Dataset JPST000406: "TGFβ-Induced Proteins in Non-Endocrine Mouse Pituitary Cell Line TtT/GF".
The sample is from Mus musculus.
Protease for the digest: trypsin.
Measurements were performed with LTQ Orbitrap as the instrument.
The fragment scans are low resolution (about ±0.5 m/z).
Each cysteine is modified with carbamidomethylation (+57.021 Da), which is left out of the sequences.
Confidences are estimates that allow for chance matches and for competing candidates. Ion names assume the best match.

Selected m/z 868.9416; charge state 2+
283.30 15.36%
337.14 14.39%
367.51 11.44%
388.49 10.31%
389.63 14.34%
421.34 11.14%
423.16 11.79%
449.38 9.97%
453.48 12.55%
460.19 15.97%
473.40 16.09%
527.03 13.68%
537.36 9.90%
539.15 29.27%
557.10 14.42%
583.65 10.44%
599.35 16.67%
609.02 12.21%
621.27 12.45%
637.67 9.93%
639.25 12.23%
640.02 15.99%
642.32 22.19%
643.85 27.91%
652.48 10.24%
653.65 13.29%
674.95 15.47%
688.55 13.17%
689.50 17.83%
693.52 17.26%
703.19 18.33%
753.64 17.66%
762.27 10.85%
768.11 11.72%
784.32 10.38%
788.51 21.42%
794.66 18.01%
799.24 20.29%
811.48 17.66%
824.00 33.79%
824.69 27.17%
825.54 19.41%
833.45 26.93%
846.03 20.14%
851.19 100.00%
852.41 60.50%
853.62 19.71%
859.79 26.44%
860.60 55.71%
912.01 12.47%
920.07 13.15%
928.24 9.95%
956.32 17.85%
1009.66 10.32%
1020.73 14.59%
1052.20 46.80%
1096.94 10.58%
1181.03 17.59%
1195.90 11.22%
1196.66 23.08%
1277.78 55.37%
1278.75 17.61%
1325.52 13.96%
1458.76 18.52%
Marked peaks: no assignments
Best candidate: not identified